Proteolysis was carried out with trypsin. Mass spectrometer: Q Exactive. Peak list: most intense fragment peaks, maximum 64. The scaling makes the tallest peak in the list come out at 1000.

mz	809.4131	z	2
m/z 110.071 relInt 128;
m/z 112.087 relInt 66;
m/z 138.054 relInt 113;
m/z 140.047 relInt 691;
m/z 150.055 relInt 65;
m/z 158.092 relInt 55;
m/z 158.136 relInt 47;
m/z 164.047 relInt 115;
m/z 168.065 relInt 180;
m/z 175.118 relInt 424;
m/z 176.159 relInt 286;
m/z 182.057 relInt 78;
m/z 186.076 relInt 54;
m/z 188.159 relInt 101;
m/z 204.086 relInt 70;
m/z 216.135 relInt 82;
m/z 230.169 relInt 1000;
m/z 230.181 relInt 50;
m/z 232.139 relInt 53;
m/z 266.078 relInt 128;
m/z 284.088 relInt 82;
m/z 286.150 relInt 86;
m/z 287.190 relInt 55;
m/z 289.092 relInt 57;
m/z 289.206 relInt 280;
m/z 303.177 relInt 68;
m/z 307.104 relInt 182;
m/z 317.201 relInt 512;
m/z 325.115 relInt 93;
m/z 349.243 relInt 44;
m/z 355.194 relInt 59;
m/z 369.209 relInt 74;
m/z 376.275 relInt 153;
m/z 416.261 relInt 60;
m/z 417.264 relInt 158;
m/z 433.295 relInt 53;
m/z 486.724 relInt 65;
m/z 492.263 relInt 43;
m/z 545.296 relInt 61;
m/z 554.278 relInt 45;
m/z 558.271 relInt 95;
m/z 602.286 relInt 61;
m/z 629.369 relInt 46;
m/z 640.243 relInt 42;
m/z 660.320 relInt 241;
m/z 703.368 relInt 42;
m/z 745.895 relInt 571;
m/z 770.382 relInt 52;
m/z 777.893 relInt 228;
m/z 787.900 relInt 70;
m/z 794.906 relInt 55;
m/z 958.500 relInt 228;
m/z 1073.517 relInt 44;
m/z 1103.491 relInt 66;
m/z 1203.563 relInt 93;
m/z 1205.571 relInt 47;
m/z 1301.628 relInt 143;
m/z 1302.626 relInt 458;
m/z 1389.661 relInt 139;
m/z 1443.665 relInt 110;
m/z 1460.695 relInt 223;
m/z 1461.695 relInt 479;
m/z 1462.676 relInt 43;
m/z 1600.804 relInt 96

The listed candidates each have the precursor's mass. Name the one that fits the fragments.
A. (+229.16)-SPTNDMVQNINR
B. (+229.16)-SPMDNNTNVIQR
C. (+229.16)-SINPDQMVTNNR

Pick B, (+229.16)-SPMDNNTNVIQR. Compare the matched b and y ions: 3 for A, 11 for B and 3 for C.

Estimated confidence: 0.99
Peak assignments: 175.118 (y1 +R) | 303.177 (y2 +Q) | 416.261 (y3 +I) | 629.369 (y5 +NV) | 958.500 (y8 +NNT) | 1073.517 (y9 +D) | 1301.628 (y11 +PM) | 317.201 (b1 +(+229.16)-S) | 545.296 (b3 +PM) | 660.320 (b4 +D) | 1103.491 (b8) | 158.092 (y1-NH3) | 286.150 (y2-NH3) | 289.206 (a1) | 112.087 (imm(R-NH3)) | 230.169 (tag ion)